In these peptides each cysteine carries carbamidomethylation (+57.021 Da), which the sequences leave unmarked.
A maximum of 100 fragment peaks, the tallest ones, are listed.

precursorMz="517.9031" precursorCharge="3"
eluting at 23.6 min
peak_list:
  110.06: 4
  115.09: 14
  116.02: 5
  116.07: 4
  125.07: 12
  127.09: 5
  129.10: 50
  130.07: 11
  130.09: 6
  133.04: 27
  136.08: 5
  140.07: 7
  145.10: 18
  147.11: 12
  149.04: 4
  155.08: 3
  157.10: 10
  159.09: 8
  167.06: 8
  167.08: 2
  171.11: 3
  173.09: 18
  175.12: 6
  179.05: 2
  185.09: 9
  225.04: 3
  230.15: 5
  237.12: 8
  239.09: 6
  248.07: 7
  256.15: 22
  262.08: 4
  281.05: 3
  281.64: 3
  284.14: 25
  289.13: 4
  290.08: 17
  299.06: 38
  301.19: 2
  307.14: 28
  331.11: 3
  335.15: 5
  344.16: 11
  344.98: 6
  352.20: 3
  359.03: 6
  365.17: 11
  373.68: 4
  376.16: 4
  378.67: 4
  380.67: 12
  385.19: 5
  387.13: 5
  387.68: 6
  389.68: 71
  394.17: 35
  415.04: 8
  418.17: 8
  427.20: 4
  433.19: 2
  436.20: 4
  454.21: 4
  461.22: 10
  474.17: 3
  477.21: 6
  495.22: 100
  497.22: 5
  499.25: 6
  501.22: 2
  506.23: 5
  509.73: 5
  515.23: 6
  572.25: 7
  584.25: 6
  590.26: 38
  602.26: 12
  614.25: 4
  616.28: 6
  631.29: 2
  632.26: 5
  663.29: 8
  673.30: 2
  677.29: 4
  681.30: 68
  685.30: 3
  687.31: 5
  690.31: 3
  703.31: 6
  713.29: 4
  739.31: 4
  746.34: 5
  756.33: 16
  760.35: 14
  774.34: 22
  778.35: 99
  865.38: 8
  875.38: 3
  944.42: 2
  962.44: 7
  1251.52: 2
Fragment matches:
147.11  y1
307.14  y2
394.17  y3
495.22  y4
681.30  y5
778.35  y6
389.68  y6 2+
865.38  y7
962.44  y8
690.31  y11 2+
173.09  b2
301.19  b3
461.22  b4
590.26  b5
687.31  b6
344.16  b6 2+
774.34  b7
387.68  b7 2+
436.20  b8 2+
129.10  y1-H2O
130.09  y1-NH3
289.13  y2-H2O
376.16  y3-H2O
477.21  y4-H2O
663.29  y5-H2O
760.35  y6-H2O
380.67  y6-H2O 2+
944.42  y8-H2O
155.08  b2-H2O
572.25  b5-H2O
335.15  b6-H2O 2+
756.33  b7-H2O
378.67  b7-H2O 2+
427.20  b8-H2O 2+
145.10  a2
157.10  internal PS-CO
167.08  internal PS-H2O
185.09  internal PS
230.15  internal TK
248.07  internal SC
256.15  internal PW-CO
262.08  internal CE-CO
284.14  internal PW
290.08  internal CE
385.19  internal PWT
387.13  internal CEP
418.17  internal KCE
474.17  internal CEPS
515.23  internal KCEP
133.04  immonium C(cam)
159.09  immonium W
Top hit: ATKCEPSPWTSCK
Confidence: 99%
PTMs: only the fixed ones
Formula: C65H102N18O22S2
Calculated monoisotopic mass: 1550.6857 Da
Bonds covered: 11 of 12
Protein match: Keratin, type I cytoskeletal 39 (KRT39, Q6A163)
Taxon: Homo sapiens
Order not fixed by the main ion series: A1-T2

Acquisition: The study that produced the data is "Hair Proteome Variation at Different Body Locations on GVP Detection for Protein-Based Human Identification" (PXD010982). The origin of the sample is Homo sapiens. Peptides were produced with trypsin as the protease. The instrument in this experiment was Q Exactive; ions were fragmented by HCD.